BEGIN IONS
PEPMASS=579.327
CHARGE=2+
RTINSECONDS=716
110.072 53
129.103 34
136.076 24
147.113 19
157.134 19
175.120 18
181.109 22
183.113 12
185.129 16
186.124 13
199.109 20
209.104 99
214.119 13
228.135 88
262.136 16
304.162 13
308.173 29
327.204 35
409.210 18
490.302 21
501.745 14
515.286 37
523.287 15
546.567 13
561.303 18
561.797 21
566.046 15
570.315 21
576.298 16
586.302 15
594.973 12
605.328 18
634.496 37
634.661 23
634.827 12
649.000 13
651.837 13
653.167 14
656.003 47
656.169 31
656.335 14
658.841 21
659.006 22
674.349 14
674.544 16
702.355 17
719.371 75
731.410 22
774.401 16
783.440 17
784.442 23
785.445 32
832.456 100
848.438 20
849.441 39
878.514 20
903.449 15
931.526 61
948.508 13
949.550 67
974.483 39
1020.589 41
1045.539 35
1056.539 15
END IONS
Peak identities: 209.10 is b2 | 949.55 is y8 | 110.07 is imm. H | 1020.59 is y9 | 129.10 is y1-18 | 136.08 is imm. Y | 181.11 is a2 | 878.51 is y7 | 147.11 is y1
Peptide matches:
1. HAAYEIIGRK, probability 90%
PTMs: none | Theoretical neutral mass: 1156.6353 Da | Backbone bonds with an ion: 4 of 9 | Source protein: L-lactate dehydrogenase (ldh, P62051) | Residues: 216-225 | Protein's organism: Nitratidesulfovibrio vulgaris | Precursor neutral mass: 1156.639 Da | Order taken from the database: Y4-R9

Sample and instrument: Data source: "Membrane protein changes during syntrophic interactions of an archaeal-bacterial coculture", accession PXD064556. The study's record names Nitratidesulfovibrio vulgaris str. Hildenborough and Methanococcus maripaludis S2. Sample conditions: material: whole cells; medium: CCMA medium, anaerobic, 37 °C; time: stationary phase. Protease: trypsin. Fragmentation: HCD; instrument: Orbitrap Exploris 480.